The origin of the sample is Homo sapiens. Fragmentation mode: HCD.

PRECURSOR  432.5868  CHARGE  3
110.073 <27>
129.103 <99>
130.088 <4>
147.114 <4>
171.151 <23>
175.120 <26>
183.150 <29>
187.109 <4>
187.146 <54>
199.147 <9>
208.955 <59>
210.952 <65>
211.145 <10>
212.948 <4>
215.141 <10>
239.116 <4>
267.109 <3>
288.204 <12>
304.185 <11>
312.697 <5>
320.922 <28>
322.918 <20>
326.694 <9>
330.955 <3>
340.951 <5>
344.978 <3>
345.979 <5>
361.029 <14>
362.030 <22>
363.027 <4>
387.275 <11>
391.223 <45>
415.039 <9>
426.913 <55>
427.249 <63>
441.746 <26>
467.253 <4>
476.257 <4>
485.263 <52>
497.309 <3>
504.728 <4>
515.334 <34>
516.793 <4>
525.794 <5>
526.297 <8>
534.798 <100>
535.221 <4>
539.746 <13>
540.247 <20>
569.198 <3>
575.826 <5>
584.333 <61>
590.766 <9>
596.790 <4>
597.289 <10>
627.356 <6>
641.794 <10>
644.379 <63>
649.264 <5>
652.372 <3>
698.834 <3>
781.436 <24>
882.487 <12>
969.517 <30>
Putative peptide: KVVSTHEQVLR [99%]
Mods: none; Source protein: Keratin, type I cytoskeletal 14 (KRT14, P02533); Protein positions: 459-469; Species: Homo sapiens; Residues the ladder does not order: none
Assignments: 534.80 -> y9++; 644.38 -> y5; 427.25 -> precursor-NH3+++ iso1; 584.33 -> y10++; 426.91 -> precursor-NH3+++; 485.26 -> y8++; 391.22 -> y6++; 515.33 -> y4; 969.52 -> y8; 110.07 -> immonium H; 441.75 -> y7++; 175.12 -> y1; 781.44 -> y6; 171.15 -> int(VV-CO); 288.20 -> y2; 882.49 -> y7; 387.28 -> y3; 211.15 -> b2-NH3; 326.69 -> b6++; 199.15 -> int(VV); 627.36 -> y5-NH3; 525.79 -> y9-H2O++; 476.26 -> y8-H2O++; 239.12 -> int(TH); 187.11 -> int(VS); 267.11 -> int(HE); 497.31 -> b5-H2O